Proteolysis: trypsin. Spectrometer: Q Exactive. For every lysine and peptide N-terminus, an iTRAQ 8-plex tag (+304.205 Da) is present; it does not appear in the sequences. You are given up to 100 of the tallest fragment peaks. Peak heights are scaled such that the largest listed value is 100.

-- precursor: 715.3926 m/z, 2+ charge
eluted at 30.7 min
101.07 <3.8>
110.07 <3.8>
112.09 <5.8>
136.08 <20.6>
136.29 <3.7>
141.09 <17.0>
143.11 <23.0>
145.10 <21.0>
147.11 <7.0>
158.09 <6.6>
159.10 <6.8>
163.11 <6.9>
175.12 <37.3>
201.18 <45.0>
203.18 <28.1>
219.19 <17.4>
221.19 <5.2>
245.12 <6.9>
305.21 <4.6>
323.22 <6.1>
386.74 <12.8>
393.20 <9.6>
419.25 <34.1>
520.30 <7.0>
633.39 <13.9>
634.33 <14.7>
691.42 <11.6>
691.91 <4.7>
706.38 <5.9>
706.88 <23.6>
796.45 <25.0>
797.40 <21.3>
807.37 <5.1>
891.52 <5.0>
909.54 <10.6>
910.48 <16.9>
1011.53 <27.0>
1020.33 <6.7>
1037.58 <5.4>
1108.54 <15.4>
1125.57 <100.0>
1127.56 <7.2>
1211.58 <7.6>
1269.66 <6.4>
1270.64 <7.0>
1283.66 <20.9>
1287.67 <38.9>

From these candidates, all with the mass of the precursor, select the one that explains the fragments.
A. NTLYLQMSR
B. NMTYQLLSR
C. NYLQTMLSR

Best fit: A
Matched b and y ions stand at 11 for A, 3 for B and 3 for C.

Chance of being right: 0.99
Peaks accounted for: 101.07 (immonium Q), 112.09 (immonium R-NH3), 136.08 (immonium Y), 158.09 (y1-NH3), 175.12 (y1), 245.12 (y2-NH3), 305.21 (whole tag), 393.20 (y3), 419.25 (b1), 520.30 (b2), 633.39 (b3), 634.33 (y5), 706.38 (p-H2O 2+), 706.88 (p-NH3 2+), 796.45 (b4), 797.40 (y6), 891.52 (b5-H2O), 909.54 (b5), 910.48 (y7), 1011.53 (y8)